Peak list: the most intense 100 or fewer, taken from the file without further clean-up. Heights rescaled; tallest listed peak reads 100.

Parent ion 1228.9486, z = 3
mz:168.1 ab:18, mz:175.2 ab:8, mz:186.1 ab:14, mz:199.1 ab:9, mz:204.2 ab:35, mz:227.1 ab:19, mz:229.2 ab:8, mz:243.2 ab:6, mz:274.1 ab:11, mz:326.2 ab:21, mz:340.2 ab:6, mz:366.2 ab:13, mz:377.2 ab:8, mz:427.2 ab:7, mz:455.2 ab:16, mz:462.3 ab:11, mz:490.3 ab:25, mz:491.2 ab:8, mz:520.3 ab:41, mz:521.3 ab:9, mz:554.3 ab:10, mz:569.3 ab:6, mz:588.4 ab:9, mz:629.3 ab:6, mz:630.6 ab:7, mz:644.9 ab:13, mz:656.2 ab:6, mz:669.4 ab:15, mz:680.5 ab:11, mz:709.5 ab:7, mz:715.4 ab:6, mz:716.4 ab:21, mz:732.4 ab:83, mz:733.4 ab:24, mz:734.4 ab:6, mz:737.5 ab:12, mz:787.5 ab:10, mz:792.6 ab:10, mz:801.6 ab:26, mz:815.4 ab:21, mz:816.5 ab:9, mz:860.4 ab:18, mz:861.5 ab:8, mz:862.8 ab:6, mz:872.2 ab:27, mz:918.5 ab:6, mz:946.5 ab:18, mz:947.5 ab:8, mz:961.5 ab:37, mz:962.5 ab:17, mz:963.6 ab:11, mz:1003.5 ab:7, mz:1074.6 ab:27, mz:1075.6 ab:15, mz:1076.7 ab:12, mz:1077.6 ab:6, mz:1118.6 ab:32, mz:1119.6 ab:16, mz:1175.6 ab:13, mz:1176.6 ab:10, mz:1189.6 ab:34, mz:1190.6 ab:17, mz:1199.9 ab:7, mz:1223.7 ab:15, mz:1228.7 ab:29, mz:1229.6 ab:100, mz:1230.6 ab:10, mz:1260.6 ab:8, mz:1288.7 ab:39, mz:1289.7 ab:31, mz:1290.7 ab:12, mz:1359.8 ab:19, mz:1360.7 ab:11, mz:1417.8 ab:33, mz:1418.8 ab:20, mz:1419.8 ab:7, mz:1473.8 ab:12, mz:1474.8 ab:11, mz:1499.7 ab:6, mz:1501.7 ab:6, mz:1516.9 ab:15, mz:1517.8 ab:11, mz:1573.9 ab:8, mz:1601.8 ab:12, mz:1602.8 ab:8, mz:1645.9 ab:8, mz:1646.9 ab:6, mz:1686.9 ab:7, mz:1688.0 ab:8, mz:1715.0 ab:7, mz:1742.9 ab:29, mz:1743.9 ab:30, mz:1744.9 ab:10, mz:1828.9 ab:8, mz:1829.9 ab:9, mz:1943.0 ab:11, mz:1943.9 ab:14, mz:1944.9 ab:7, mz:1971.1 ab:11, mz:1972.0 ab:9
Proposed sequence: GRYLPEVMGDGLANQINNPEVEVDITKPDMTIR (99%)
PTMs: none; Theoretical neutral mass: 3683.8287 Da; Mass error: -1.3 ppm; Intensity explained: 67%; Bonds covered: 24 of 32; From protein: Glypican-1 (Gpc1, Q9QZF2); Residues: 421-453; Species: Mus musculus; Stretches of unproven order: G1-Y3, P5-E6, L12-A13, E22-V23, P28-D29, M30-I32
Peak labels: [(175.2, "y1"), (186.1, "a2"), (377.2, "b3"), (462.3, "a4"), (490.3, "b4"), (491.2, "b4 iso1"), (520.3, "y4"), (521.3, "y4 iso1"), (569.3, "b5-H2O"), (588.4, "b11^2"), (644.9, "b12^2 or y11^2"), (680.5, "b13^2"), (709.5, "y12^2"), (715.4, "y6-NH3"), (716.4, "b6"), (732.4, "y6"), (733.4, "y6 iso1"), (737.5, "b14^2"), (787.5, "a7"), (801.6, "b15^2"), (815.4, "b7"), (816.5, "b7 iso1"), (860.4, "y7"), (861.5, "y7 iso1"), (872.2, "y15^2"), (918.5, "a8"), (946.5, "b8"), (947.5, "b8 iso1"), (961.5, "y8"), (962.5, "y8 iso1"), (1003.5, "b9"), (1074.6, "y9"), (1075.6, "y9 iso1"), (1118.6, "b10"), (1119.6, "b10 iso1"), (1175.6, "b11"), (1176.6, "b11 iso1"), (1189.6, "y10"), (1190.6, "y10 iso1"), (1260.6, "a12"), (1288.7, "y11 or b12"), (1359.8, "b13"), (1360.7, "b13 iso1"), (1417.8, "y12"), (1418.8, "y12 iso1"), (1473.8, "b14"), (1474.8, "b14 iso1"), (1499.7, "y13-NH3"), (1516.9, "y13"), (1517.8, "y13 iso1"), (1601.8, "b15"), (1602.8, "b15 iso1"), (1645.9, "y14"), (1646.9, "y14 iso1"), (1715.0, "b16"), (1742.9, "y15"), (1743.9, "y15 iso1"), (1828.9, "b17"), (1829.9, "b17 iso1"), (1943.0, "b18"), (1943.9, "b18 iso1"), (1971.1, "y17"), (1972.0, "y17 iso1")]

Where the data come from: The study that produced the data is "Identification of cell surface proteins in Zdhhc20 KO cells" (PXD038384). In terms of species, the sample is from Mus musculus. ZDHHC20, a palmitoyl transferase found in an shRNA screen to promote the metastatic outgrowth of pancreatic cancer cells, was knocked out by CRISPR/Cas9 in mouse pancreatic cancer cells. The cell surface proteome of the knockout cells was compared with that of the parental cells. Experimental condition: material: pancreatic cancer cells; genotype: wild type (parental); extract: cell surface biotinylation enrichment. Digested with trypsin. Acquisition: HCD on Orbitrap Fusion Lumos. The fragment scans are low resolution (about ±0.5 m/z).